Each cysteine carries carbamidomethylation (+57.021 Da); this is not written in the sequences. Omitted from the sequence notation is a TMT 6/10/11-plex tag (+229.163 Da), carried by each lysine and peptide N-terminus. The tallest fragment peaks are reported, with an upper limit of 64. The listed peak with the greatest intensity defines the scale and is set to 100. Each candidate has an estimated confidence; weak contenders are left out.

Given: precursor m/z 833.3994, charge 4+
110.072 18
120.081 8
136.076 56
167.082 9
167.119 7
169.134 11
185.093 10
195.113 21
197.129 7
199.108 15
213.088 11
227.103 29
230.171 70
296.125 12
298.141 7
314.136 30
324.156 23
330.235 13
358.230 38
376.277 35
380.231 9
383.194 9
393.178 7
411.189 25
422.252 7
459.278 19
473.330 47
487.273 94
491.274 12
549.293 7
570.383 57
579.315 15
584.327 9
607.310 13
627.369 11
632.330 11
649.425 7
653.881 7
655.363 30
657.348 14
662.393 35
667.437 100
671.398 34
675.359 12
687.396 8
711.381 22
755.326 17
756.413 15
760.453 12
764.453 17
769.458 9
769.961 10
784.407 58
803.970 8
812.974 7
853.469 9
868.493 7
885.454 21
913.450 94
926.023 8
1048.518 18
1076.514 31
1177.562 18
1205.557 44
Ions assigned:
* 376.277 = y1
* 473.330 = y2
* 570.383 = y3
* 667.437 = y4
* 358.230 = b1
* 487.273 = b2
* 584.327 = b3
* 655.363 = b4
* 784.407 = b5
* 913.450 = b6
* 1076.514 = b7
* 1205.557 = b8
* 649.425 = y4-H2O
* 671.398 = y11-H3PO4(2+)
* 711.381 = y11-H2O(2+)
* 769.458 = y13-H3PO4(2+)
* 330.235 = a1
* 459.278 = a2
* 627.369 = a4
* 756.413 = a5
* 885.454 = a6
* 1048.518 = a7
* 1177.562 = a8
* 167.082 = internal SP-H2O
* 167.119 = internal PP-CO
* 169.134 = internal PV-CO
* 185.093 = internal SP
* 195.113 = internal PP
* 197.129 = internal PV
* 199.108 = internal EP-CO
* 227.103 = internal EP
* 298.141 = internal EPA
* 324.156 = internal EPP
* 422.252 = internal PPAR
* 136.076 = immonium Y
* 230.171 = cleaved tag
* 769.961 = y13-H3PO4(2+)+i
Peptide call: QEPAEEYEPPES(ph)PVPPARSPS(ph)PPPK
ID confidence: favoured, 65%
Alternatives: QEPAEEYEPPES(ph)PVPPARS(ph)PSPPPK - outside chance, 20%; QEPAEEYEPPESPVPPARS(ph)PS(ph)PPPK - outside chance, 10%
The doubt is over which residue is modified.
Protein match: Atrophin-1 (Atn1, O35126)
Protein's organism: Mus musculus

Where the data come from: organism=Mus musculus. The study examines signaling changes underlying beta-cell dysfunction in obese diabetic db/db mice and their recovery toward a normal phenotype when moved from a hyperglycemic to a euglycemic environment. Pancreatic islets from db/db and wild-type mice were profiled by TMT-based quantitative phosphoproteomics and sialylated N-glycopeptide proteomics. Conditions of this sample: strain: C57BL/6J; material: pancreatic islets.